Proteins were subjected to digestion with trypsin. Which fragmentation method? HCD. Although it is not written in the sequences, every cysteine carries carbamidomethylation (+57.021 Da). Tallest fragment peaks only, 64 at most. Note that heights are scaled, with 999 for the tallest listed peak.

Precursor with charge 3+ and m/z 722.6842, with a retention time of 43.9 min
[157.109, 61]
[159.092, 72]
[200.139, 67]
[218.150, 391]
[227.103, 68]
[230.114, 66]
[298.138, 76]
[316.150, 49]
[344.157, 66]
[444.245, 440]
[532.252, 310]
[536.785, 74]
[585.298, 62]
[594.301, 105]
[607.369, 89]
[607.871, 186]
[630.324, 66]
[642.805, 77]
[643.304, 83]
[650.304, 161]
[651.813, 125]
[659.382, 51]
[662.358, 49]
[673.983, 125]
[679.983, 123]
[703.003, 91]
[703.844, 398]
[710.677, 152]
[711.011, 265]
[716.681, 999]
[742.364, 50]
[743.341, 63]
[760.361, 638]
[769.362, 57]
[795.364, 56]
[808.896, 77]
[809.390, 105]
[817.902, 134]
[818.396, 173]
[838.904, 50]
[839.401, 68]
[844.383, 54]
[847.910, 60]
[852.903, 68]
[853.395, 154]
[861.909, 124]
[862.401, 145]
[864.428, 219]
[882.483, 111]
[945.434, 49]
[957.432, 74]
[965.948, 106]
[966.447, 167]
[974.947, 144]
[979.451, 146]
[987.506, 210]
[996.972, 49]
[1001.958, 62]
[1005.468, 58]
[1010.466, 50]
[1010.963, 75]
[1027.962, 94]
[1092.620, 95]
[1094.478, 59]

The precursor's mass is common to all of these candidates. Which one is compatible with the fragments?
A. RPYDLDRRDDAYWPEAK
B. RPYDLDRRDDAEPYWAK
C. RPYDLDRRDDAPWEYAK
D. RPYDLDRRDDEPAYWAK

A. The number of matched b and y ions is 17 for A, 14 for B, 14 for C and 14 for D.

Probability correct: 99%
Fragment ions: 159.092 (W immonium), 200.139 (y2-H2O), 218.150 (y2), 227.103 (internal PE), 298.138 (internal PEA), 444.245 (y4), 532.252 (b4), 536.785 (b8++), 585.298 (b9-H2O++), 594.301 (b9++), 630.324 (y5), 642.805 (b10-H2O++), 643.304 (b10-NH3++), 651.813 (b10++), 703.844 (y11++), 716.681 (precursor-H2O+++), 743.341 (b6-NH3), 760.361 (b6), 808.896 (y13-H2O++), 809.390 (y13-NH3++), 817.902 (y13++), 818.396 (y13++ isotope), 852.903 (b13-H2O++), 853.395 (b13-NH3++), 861.909 (b13++), 864.428 (y7), 965.948 (b15-H2O++), 966.447 (b15-H2O++ isotope), 974.947 (b15++), 979.451 (y8), 1001.958 (b16-NH3++), 1005.468 (y16++), 1010.466 (b16++), 1010.963 (b16++ isotope), 1094.478 (y9)